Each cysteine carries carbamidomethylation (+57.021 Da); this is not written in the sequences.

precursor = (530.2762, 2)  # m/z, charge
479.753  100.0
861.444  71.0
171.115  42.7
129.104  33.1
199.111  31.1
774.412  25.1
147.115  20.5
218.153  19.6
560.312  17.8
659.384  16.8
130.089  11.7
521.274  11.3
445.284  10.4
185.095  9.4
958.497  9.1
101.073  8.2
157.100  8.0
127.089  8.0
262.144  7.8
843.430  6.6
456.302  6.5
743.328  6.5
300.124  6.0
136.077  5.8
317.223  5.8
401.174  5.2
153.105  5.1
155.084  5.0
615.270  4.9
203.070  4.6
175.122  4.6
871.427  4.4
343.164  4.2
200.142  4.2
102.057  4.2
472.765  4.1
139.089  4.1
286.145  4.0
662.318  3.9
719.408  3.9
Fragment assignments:
mz,ion
101.073,immonium Q
129.104,y1-H2O
130.089,y1-NH3
147.115,y1
157.100,internal PS-CO
171.115,a2
185.095,internal PS
199.111,b2
200.142,y2-H2O
203.070,internal SD
218.153,y2
286.145,b3
300.124,internal PSD
317.223,y3
343.164,internal VDQ
401.174,b4
445.284,y4
479.753,y9²⁺
521.274,parent-H2O²⁺
560.312,y5
615.270,b6
659.384,y6
743.328,b7
774.412,y7
843.430,y8-H2O
861.444,y8
958.497,y9
Potential peptides:
* TPSDVDQVAK: 99%
Monoisotopic mass: 1058.5244 Da; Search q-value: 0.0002; Precursor neutral mass: 1058.538 Da; Order not shown by the fragments: none

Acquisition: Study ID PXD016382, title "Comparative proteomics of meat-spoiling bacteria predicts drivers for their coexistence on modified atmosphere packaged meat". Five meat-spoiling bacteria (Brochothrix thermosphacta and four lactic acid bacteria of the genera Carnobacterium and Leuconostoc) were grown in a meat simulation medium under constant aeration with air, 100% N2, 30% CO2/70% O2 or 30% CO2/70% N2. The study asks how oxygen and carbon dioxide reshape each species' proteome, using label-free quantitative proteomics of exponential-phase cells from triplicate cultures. Sample conditions: material: bacterial cells; medium: meat simulation medium; time: exponential growth phase. Proteins were proteolysed with trypsin. Measured on Q Exactive HF-X (HCD).